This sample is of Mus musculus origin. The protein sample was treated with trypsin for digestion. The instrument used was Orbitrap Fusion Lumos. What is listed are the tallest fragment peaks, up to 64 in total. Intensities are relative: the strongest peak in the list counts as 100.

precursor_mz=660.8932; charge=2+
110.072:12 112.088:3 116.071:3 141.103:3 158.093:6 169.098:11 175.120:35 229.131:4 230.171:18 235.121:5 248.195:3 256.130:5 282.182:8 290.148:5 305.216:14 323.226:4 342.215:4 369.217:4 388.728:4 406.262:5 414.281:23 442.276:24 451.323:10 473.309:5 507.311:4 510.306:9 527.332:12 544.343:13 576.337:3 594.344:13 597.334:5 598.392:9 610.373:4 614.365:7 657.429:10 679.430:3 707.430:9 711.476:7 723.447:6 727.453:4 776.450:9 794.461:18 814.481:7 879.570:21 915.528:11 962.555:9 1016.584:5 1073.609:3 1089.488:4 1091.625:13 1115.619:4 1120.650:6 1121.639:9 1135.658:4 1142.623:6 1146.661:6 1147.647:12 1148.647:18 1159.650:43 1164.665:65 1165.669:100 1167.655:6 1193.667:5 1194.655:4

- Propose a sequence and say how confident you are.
  (tmtpro)-TTSISPALAR (prob. 90%)

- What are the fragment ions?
  175.120 [y1] | 794.461 [b5] | 305.216 [intact tag] | 594.344 [b3] | 527.332 [y5] | 915.528 [y9] | 962.555 [b7] | 707.430 [b4] | 776.450 [b5-H2O] | 510.306 [y5-NH3] | 282.182 [int PAL] | 614.365 [y6] | 814.481 [y8] | 1146.661 [b9] | 158.093 [y1-NH3] | 256.130 [int SPA] | 597.334 [y6-NH3] | 406.262 [b1] | 727.453 [y7] | 229.131 [y2-NH3] | 507.311 [b2] | 369.217 [int ISPA] | 342.215 [y3-NH3] | 679.430 [a4] | 112.088 [R-NH3 immonium] | 576.337 [b3-H2O]

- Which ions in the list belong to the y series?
  y1, y5, y6, y7, y8 and y9.

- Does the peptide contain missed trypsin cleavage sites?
  No missed sites.

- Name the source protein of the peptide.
  Traf2 and NCK-interacting protein kinase (Tnik, P83510), residues 647 to 656.